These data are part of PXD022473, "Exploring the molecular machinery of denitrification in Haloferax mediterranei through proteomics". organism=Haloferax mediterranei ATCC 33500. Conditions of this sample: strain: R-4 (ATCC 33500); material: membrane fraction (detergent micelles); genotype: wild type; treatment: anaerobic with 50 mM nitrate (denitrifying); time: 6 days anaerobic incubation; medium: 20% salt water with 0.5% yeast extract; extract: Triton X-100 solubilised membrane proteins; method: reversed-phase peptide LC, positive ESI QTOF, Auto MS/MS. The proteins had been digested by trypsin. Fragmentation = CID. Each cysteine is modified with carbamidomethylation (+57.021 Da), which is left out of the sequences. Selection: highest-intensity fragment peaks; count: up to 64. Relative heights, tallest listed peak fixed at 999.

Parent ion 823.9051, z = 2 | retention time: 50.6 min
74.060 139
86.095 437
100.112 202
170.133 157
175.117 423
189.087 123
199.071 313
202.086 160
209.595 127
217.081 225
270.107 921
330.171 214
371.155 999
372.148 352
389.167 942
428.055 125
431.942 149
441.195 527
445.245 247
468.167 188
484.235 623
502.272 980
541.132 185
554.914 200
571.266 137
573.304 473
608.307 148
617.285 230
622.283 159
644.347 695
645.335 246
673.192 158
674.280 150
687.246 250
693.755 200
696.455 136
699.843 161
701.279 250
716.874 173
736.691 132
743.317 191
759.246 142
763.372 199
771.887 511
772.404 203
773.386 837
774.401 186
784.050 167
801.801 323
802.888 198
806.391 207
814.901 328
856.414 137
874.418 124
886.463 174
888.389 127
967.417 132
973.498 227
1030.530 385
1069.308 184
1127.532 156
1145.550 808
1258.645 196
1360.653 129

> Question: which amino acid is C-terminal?
That is arginine (R).

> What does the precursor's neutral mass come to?
1645.796 Da, i.e. (m/z − 1.00728) × 2.

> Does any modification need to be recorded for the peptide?
Negative.

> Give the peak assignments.
175.12 = y(1); 445.25 = y(4); 502.27 = y(5); 573.30 = y(6); 644.35 = y(7); 773.39 = y(8); 886.46 = y(9); 973.50 = y(10); 1030.53 = y(11); 1258.65 = y(13); 217.08 = b(2); 389.17 = b(4); 617.29 = b(6); 874.42 = b(9); 1145.55 = b(12); 199.07 = b(2)-H2O; 270.11 = b(3)-H2O; 371.16 = b(4)-H2O; 484.24 = b(5)-H2O; 743.32 = b(8)-H2O; 856.41 = b(9)-H2O; 1127.53 = b(12)-H2O; 189.09 = a(2); 814.90 = precursor-H2O²⁺; 74.06 = imm T; 86.10 = imm L/I

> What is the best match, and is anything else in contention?
DTATIDGSLEAAGGNVR (0.99)

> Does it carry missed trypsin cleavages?
The peptide contains none.

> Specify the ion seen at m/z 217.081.
Ion: b(2). m/z: 217.081. Corresponds to the first 2 residues (DT), charge 1+.